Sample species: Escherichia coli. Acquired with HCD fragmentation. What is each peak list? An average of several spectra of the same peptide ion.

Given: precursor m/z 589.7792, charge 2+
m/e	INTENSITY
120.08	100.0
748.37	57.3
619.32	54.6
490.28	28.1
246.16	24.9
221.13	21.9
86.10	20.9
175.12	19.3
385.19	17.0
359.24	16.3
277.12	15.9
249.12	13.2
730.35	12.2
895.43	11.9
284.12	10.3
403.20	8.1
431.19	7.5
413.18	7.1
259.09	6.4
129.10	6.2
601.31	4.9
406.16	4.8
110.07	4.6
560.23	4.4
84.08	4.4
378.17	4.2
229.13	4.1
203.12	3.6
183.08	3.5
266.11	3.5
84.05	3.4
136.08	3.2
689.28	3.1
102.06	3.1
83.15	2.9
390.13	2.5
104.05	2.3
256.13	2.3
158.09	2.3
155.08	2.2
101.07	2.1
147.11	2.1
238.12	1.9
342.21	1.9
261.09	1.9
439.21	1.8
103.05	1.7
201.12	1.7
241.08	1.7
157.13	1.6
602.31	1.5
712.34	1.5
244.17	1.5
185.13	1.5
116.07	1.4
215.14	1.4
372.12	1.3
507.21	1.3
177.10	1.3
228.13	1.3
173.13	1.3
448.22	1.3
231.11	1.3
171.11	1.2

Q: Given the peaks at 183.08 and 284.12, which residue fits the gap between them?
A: It works out to 101.04, which fits threonine (T) (residue mass 101.05).

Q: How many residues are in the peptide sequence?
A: The peptide has 10 residues.

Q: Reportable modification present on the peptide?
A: Yes, specifically cyclisation to pyroglutamate on Q1.

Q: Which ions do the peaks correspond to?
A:
ion	m/z
a1	84.05
Imm-L/I	86.10
Imm-E	102.06
Imm-M	104.05
Imm-F	120.08
a2	155.08
internal IA-CO	157.13
y1-NH3	158.09
y1	175.12
b2	183.08
internal IA	185.13
internal TF-CO	221.13
y2-NH3	229.13
internal TF-H2O	231.11
internal EE-H2O	241.08
y2	246.16
internal TF	249.12
a3	256.13
internal EE	259.09
internal EM	261.09
b3-H2O	266.11
internal FE	277.12
b3	284.12
y3-NH3	342.21
y3	359.24
internal EEM-H2O	372.12
internal TFE	378.17
internal EEM	390.13
a4	403.20
internal FEE	406.16
b4-H2O	413.18
b4	431.19
y7-H2O++	439.21
y7++	448.22
y4	490.28
internal TFEE	507.21
b5	560.23
y5-H2O	601.31
y5-H2O 13C	602.31
y5	619.32
b6	689.28
y6-H2O	730.35
y6	748.37
y7	895.43

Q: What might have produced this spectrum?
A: Q(-17.03)ATFEEMIAR (near certain, 99%)

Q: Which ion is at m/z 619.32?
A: The signal at m/z 619.32 corresponds to y5, namely the last 5 residues (EMIAR), charge 1+.